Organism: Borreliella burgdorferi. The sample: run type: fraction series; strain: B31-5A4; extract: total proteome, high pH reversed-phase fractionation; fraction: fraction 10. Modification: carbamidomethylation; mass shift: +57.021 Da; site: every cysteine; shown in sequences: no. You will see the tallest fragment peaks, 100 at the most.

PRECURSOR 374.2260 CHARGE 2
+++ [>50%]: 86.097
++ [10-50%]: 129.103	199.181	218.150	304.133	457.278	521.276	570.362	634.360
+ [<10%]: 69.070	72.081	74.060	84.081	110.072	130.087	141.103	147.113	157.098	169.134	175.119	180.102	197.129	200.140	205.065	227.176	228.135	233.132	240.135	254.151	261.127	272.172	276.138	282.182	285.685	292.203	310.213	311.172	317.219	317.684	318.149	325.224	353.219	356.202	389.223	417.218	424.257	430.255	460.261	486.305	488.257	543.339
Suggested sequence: ILM[Oxidation]GVAK (very high, 99%)
PTMs: oxidation on M3; Molecular formula: C33H62N8O9S; Error: +1.9 ppm; Cleavages seen: 5 of 6; Measured neutral mass: 746.437 Da; Residues whose order the peaks leave open: M3-G4
Assignments: 72.081 -> imm(V), 84.081 -> imm(K-NH3), 86.097 -> imm(L/I), 129.103 -> y1-H2O, 130.087 -> y1-NH3, 147.113 -> y1, 157.098 -> internal GV, 199.181 -> a2, 200.140 -> y2-H2O, 205.065 -> internal M[Oxidation]G, 218.150 -> y2, 227.176 -> b2, 228.135 -> internal GVA, 233.132 -> internal LM[Oxidation]-CO, 261.127 -> internal LM[Oxidation], 285.685 -> y6-CH4SO++, 304.133 -> internal M[Oxidation]GV, 310.213 -> b3-CH4SO, 317.219 -> y3, 317.684 -> y6++, 318.149 -> internal LM[Oxidation]G, 356.202 -> b3-H2O, 417.218 -> internal LM[Oxidation]GV, 457.278 -> y5-CH4SO, 521.276 -> y5, 570.362 -> y6-CH4SO, 634.360 -> y6